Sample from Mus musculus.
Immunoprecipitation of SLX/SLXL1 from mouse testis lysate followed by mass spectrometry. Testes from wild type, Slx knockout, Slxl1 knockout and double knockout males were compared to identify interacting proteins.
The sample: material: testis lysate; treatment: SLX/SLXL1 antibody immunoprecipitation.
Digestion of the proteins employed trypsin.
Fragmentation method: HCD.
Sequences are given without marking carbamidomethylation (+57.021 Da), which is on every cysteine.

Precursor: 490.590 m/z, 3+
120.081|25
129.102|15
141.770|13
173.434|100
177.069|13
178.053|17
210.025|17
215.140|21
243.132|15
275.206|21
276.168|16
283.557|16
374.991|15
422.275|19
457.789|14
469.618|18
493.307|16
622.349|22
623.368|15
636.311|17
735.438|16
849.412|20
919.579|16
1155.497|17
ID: IEETDFLEAFKK [99%]
Chemical formula: C68H104N14O22
Monoisotopic mass: 1468.7450 Da
Bond coverage: 6 of 11
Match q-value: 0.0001
Stretches of unproven order: I1-E2, E3-F6
Peak labels: 120.081 is immonium F | 129.102 is y1-H2O | 215.140 is a2 | 243.132 is b2 | 275.206 is y2 | 422.275 is y3 | 493.307 is y4 | 622.349 is y5 | 735.438 is y6